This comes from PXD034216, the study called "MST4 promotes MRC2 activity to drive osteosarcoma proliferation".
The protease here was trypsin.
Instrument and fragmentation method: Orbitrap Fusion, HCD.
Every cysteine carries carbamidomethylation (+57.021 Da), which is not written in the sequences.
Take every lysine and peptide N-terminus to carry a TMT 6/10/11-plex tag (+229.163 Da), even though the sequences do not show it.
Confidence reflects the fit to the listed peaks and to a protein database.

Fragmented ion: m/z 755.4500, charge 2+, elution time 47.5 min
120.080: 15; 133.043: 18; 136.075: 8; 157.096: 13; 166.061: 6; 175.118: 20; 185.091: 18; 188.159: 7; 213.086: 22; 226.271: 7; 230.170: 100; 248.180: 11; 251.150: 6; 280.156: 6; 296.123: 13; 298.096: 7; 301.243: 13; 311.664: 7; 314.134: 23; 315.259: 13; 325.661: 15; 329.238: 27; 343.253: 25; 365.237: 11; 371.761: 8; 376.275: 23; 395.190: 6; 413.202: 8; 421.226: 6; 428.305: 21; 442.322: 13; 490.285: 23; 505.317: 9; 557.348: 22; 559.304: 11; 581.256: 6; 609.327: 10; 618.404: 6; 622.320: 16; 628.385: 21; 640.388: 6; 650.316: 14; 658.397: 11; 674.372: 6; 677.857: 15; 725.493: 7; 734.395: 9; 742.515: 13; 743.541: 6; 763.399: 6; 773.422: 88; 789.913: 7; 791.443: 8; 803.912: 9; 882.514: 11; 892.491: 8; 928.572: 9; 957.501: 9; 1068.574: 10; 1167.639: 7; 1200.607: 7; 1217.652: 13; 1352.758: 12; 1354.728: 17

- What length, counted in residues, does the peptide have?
  9 residues in total.

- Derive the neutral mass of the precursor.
  It comes to 1508.885 Da, via (m/z − 1.00728) × 2.

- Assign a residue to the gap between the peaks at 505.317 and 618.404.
  The match is leucine or isoleucine (L/I): gap 113.087, residue mass 113.084.

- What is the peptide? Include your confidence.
  LVADYTLEK
Conf.: high, 99%
Next best: none

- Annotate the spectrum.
  * 136.075 = imm. Y
* 230.170 = intact tag
* 315.259 = a(1)
* 343.253 = b(1)
* 376.275 = y(1)
* 442.322 = b(2)
* 505.317 = y(2)
* 618.404 = y(3)
* 628.385 = b(4)
* 791.443 = b(5)
* 882.514 = y(5)
* 892.491 = b(6)
* 1068.574 = y(7)
* 1167.639 = y(8)

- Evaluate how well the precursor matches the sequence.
  The error is -0.1 ppm, given a calculated m/z of 755.4501.

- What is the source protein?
  Helicase ARIP4 (RAD54L2, Q9Y4B4), residues 864 to 872.

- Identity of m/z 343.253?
  The m/z 343.253 peak is b(1), meaning the first residue (L), charge 1+.